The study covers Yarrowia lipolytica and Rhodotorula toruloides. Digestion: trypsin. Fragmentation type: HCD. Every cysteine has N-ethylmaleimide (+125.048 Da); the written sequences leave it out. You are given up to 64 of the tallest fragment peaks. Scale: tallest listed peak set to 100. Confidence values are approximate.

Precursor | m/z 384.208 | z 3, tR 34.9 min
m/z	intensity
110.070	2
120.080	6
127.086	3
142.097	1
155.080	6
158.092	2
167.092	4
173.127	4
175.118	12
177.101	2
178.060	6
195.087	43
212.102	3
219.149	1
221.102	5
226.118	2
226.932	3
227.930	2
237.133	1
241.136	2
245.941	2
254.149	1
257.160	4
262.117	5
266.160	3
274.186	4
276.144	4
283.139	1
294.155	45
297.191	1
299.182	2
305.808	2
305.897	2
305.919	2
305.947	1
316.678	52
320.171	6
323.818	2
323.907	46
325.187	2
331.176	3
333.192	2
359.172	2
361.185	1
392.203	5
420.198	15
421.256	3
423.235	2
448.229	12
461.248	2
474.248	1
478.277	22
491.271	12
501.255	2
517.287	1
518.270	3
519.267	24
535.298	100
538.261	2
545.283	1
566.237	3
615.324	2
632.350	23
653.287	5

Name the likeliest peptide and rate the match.
GHVPGAPGGFVR
Confidence: firm

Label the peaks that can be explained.
y1: 175.118
y2: 274.186
y3: 421.256
y4: 478.277
y5: 535.298
y6: 632.350
y6²⁺: 316.678
b2: 195.087
b3: 294.155
b5: 448.229
b6: 519.267
y1-NH3: 158.092
y2-NH3: 257.160
y4-NH3: 461.248
y5-NH3: 518.270
y6-NH3: 615.324
b3-H2O: 276.144
b6-H2O: 501.255
a2: 167.092
a3: 266.160
a6: 491.271
int(PG-CO): 127.086
int(PG): 155.080
int(PGG): 212.102
int(PGA): 226.118
int(HV): 237.133
int(VPG): 254.149
int(GGF): 262.117
int(GAPG): 283.139
int(VPGA): 325.187
int(PGGF): 359.172
int(GGFV): 361.185
imm(H): 110.070
imm(F): 120.080

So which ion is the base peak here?
The signal at m/z 535.298 corresponds to y5, namely the last 5 residues (GGFVR), charge 1+.

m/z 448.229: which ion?
Ion b5 is the peak at m/z 448.229: the first 5 residues (GHVPG), charge 1+.

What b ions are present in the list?
b2, b3, b5 and b6.